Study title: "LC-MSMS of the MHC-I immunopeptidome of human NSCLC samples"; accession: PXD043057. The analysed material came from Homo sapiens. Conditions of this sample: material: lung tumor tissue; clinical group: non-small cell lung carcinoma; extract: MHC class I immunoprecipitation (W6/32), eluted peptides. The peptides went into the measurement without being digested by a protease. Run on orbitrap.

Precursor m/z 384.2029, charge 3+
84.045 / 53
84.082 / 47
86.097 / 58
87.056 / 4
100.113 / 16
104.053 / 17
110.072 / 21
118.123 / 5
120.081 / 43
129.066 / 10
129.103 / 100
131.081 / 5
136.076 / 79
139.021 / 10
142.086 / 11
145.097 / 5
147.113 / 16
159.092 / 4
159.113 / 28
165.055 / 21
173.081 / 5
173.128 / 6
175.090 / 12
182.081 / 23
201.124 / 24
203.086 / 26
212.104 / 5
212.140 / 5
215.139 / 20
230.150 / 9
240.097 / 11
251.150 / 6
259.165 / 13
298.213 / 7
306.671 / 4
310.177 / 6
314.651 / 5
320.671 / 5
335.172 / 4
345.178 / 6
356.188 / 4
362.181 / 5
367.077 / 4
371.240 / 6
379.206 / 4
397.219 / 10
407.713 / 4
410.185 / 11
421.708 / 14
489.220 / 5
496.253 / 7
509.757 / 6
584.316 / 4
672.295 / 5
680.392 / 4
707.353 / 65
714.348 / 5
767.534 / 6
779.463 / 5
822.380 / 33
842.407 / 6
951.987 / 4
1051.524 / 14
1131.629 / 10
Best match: VTKDPNWYK, 99%
Monoisotopic mass: 1149.5819 Da
Explained intensity: 41%
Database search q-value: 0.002
Protein match: Tyrosine-protein kinase CSK (CSK, P41240)
Residues: 41-49
Measured neutral mass: 1149.587 Da
Order taken from the database: P5-N6
Annotated peaks:
84.082 immonium K-NH3
87.056 immonium N
129.103 y1-H2O
136.076 immonium Y
147.113 y1
159.092 immonium W
173.128 a2
201.124 b2
310.177 y2
345.178 TKD internal
496.253 y3
707.353 y5
822.380 y6
1051.524 y8